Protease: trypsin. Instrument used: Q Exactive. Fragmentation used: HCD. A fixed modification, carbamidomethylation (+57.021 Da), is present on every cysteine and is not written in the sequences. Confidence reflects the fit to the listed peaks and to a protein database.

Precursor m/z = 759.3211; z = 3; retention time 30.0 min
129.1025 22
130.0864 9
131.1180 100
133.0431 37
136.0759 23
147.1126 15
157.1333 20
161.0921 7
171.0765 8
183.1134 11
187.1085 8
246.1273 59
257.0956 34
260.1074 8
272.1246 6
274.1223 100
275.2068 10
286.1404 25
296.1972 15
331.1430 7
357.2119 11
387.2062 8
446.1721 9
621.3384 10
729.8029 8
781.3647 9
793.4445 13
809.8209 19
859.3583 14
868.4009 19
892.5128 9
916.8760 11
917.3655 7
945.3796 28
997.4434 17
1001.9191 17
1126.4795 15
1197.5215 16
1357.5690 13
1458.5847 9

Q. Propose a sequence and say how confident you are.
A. LCLGDVCTCAEESCSMQKK [confident, 99%]

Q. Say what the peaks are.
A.
129.1025 y1-H2O+
130.0864 y1-NH3+
133.0431 immonium C(cam)
147.1126 y1+
246.1273 a2+
260.1074 int VC
272.1246 int GDV
274.1223 b2+
275.2068 y2+
286.1404 int LGD
331.1430 int CLG
387.2062 b3+
446.1721 int CLGD
621.3384 y5+
729.8029 y12++
781.3647 y6+
809.8209 y13++
859.3583 y14++
868.4009 y7+
916.8760 y15++
945.3796 y16++
997.4434 y8+
1001.9191 y17++
1126.4795 y9+
1197.5215 y10+
1357.5690 y11+
1458.5847 y12+

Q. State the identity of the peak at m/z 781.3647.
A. m/z 781.3647 is assigned as y6+, that is, the last 6 residues (CSMQKK), charge 1+.

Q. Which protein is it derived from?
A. Complement C3 (LOC106595495, A0A1S3QRL5), residues 1504 to 1522; number of other genes with the same peptide: 2.

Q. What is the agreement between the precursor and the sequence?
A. Since the calculated m/z is 759.3210, the error works out to +0.1 ppm.

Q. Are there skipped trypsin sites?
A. The enzyme failed to cut after K18, giving a count of 1.